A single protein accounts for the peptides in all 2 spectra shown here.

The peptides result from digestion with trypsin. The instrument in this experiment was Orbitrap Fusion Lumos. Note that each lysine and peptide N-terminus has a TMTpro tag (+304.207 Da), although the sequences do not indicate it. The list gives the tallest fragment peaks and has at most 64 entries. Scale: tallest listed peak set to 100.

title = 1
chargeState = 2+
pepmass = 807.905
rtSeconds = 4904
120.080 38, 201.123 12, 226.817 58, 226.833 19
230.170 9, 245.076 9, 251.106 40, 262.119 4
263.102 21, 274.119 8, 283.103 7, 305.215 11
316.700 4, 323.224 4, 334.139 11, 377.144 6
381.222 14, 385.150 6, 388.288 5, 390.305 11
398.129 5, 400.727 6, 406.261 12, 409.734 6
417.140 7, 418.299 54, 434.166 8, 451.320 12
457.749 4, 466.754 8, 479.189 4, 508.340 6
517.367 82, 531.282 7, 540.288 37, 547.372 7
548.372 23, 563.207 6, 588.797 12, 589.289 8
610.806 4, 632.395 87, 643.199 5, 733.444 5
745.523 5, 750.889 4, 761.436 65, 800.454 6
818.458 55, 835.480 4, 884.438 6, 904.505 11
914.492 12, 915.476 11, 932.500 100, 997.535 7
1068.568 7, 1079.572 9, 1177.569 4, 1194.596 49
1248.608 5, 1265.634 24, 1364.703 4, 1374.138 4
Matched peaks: 251.11: y2, 418.30: b1, 517.37: b2, 632.40: b3, 761.44: b4, 818.46: b5, 932.50: b6, 1079.57: b7, 1194.60: b8, 1265.63: b9, 1364.70: b10, 800.45: b5-H2O, 914.49: b6-H2O, 915.48: b6-NH3, 1177.57: b8-NH3, 1248.61: b9-NH3, 390.31: a1, 733.44: a4, 904.51: a6, 201.12: int VT, 245.08: int DE, 262.12: int NF, 263.10: int FD, 334.14: int FDA, 377.14: int NFD, 434.17: int GNFD, 120.08: imm F, 305.22: whole tag
Suggested sequence: LVDEGNFDAVTM 99%

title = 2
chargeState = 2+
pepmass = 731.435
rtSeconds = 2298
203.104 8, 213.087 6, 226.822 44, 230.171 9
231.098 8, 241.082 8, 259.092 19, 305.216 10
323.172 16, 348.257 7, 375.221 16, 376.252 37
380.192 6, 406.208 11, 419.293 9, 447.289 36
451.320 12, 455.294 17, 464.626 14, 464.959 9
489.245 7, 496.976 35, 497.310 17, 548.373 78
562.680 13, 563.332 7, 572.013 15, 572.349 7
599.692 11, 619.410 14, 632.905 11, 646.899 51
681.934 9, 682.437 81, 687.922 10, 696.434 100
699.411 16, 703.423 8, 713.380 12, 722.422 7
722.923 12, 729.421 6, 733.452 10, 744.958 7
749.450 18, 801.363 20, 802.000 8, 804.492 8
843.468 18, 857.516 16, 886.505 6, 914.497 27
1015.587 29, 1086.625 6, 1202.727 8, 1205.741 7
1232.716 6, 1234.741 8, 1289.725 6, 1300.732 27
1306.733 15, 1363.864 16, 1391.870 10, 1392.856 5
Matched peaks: 451.32: y1, 548.37: y2, 619.41: y3, 733.45: y4, 804.49: y5, 1015.59: y7, 1086.63: y8, 376.25: b1, 447.29: b2, 729.42: b5, 843.47: b6, 914.50: b7, 348.26: a1, 419.29: a2, 886.51: a7, 722.92: precursor-NH3(2+), 305.22: whole tag
Suggested sequence: AAPNANAPK 99%

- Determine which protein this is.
  ABC-type Dipeptide transport protein, periplasmic (dppA, Q6MQU9).

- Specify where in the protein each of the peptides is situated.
  AAPNANAPK (22-30), LVDEGNFDAVTM (423-434).

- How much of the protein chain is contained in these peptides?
  They account for 21 of the protein's 540 residues (4%).